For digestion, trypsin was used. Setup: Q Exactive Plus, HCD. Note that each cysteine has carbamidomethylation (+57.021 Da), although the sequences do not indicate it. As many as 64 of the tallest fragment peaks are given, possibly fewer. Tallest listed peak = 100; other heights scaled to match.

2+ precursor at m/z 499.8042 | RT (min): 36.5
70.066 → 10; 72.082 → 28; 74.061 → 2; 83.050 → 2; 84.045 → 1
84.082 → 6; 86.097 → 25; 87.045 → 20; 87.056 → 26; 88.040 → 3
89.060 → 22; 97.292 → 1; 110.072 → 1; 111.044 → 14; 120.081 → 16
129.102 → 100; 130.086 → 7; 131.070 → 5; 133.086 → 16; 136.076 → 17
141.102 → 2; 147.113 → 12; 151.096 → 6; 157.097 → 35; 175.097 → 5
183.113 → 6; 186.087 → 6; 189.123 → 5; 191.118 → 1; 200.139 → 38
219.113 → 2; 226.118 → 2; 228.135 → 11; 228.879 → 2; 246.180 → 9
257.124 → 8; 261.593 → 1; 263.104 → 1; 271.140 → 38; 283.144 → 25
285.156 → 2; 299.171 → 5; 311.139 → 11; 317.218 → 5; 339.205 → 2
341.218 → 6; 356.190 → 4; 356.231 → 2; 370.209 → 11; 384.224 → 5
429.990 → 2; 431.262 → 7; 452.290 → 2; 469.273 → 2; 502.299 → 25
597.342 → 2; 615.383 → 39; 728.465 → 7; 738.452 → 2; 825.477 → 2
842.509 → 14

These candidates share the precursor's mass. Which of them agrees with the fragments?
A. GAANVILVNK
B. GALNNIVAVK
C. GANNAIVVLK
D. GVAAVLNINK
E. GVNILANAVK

E fits best. Compare the matched b and y ions: 2 for A, 4 for B, 1 for C, 6 for D and 11 for E.

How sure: 99%
Matched peaks: 72.082: imm(V), 84.082: imm(K-NH3), 86.097: imm(L/I), 87.056: imm(N), 129.102: a2, 130.086: y1-NH3, 147.113: y1, 157.097: b2, 186.087: internal AN, 200.139: internal NI-CO, 228.135: internal NI, 246.180: y2, 257.124: internal ANA, 271.140: b3, 285.156: internal NAV, 299.171: internal LAN, 317.218: y3, 341.218: internal NIL, 356.190: internal ANAV, 356.231: a4, 370.209: internal LANA, 384.224: b4, 431.262: y4, 502.299: y5, 615.383: y6, 728.465: y7, 825.477: y8-NH3, 842.509: y8